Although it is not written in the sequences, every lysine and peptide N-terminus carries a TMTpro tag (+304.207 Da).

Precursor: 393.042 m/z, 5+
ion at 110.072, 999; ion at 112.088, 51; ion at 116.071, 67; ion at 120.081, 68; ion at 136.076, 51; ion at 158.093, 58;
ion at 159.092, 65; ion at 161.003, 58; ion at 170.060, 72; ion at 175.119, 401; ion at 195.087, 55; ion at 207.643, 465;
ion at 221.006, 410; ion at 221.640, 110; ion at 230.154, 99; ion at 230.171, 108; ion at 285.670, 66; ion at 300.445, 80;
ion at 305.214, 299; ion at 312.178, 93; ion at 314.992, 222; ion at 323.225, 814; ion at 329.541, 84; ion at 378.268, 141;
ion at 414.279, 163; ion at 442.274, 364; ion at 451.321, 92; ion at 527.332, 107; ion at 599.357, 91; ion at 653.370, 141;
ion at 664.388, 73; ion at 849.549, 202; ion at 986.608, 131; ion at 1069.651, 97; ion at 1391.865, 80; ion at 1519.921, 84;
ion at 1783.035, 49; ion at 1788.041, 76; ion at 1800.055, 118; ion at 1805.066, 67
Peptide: HQTKIM[+15.9949]FK 90%
Modifications: oxidation on M6 | Molecular formula: C71[13C]21H152N16[15N]6O21S | Monoisotopic mass: 1960.1750 Da | Bonds covered: 3 of 7 | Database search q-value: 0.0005 | Source protein: tRNA (32-2'-O)-methyltransferase regulator THADA (THADA, Q6YHU6) | Location: 409-416 | Protein's organism: Homo sapiens | Neutral mass: 1960.174 Da
Interpreted peaks: [(110.072, "immonium H"), (120.081, "immonium F"), (221.640, "b1^2"), (285.670, "b2^2"), (305.214, "whole tag"), (414.279, "a1"), (442.274, "b1"), (451.321, "y1"), (653.370, "b3-18"), (1391.865, "y6"), (1519.921, "y7")]

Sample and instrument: Sample organism: Homo sapiens. Peptides were produced with trypsin as the protease. The peptides were measured on Q Exactive HF-X. The software merged each recognised isotope cluster into one peak at charge 1.